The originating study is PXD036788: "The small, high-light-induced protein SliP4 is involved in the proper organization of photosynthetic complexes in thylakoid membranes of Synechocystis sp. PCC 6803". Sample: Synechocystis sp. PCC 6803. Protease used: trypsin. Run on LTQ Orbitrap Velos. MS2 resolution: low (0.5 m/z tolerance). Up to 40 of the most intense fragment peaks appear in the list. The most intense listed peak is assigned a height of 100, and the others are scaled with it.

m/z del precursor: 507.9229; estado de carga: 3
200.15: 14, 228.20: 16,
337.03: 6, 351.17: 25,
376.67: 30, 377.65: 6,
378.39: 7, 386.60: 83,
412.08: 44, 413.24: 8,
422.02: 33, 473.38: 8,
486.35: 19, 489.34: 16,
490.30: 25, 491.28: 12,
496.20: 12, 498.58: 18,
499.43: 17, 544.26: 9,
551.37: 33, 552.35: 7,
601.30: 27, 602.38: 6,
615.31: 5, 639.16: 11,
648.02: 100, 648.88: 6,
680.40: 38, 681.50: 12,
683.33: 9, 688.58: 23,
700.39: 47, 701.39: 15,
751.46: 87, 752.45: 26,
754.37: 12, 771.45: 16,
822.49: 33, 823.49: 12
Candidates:
* NISDGNVAAEYQIK (probable)
Molecular formula: C65H104N18O24
Calculated mass: 1520.7471 Da
Mass error: -0.1 ppm
Matched intensity: 76%
Bonds covered: 7 of 13
Organism: Synechocystis sp.
Order not fixed by the main ion series: N1-I2, S3-N6, Y11-I13
Peak identities:
- 648.02: y12++
- 751.46: y6
- 386.60: b8++
- 700.39: b7
- 412.08: y7++
- 680.40: y5
- 822.49: y7
- 551.37: y4
- 422.02: b9++
- 601.30: b6
- 752.45: y6 M+1
- 688.58: b13++
- 486.35: b10++
- 771.45: b8
- 228.20: b2
- 701.39: b7 M+1
- 200.15: a2
- 754.37: b8-NH3
- 681.50: y5 M+1
- 823.49: y7 M+1
- 683.33: b7-NH3
- 552.35: y4 M+1
- 602.38: b6 M+1